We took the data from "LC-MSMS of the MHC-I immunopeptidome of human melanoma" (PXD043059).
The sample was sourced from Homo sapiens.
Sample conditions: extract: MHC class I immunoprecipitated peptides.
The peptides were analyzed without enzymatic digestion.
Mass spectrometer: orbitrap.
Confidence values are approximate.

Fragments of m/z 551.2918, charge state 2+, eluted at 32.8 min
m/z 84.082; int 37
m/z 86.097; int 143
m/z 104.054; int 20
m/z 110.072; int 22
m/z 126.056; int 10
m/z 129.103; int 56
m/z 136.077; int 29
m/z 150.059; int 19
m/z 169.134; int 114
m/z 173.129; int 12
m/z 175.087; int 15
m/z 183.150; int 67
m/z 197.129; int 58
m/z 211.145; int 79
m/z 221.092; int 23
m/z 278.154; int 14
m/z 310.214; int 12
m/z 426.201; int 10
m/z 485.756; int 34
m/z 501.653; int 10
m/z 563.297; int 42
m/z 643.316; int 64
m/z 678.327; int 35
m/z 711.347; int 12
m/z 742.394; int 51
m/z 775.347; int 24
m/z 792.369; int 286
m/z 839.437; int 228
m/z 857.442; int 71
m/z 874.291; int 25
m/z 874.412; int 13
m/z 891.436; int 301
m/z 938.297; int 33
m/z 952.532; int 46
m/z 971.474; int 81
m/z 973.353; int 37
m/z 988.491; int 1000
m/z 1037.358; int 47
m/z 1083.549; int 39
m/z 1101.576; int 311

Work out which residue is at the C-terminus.
Methionine (M)

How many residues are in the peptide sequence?
Its length is 9 residues.

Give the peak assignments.
y1 +M 150.059 | y2 +K 278.154 | y4 +RE 563.297 | y5 +D 678.327 | y6 +N 792.369 | y7 +V 891.436 | y8 +P 988.491 | b2 +LP 211.145 | b3 +V 310.214 | b8 952.532 | y6-17 775.347 | y7-17 874.412 | y8-17 971.474 | a2 183.150 | prec 1101.576 | int. PV-28 169.134 | int. PV 197.129 | int. PVND 426.201 | int. PVNDRE 711.347 | K-17 immonium 84.082 | L/I immonium 86.097 | M immonium 104.054

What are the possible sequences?
LPVNDREKM 99%

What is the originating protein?
Phospholipase A1 member A (PLA1A, Q53H76), residues 424 to 432.

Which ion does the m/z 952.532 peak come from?
It is b8 at m/z 952.532: the first 8 residues (LPVNDREK), charge 1+.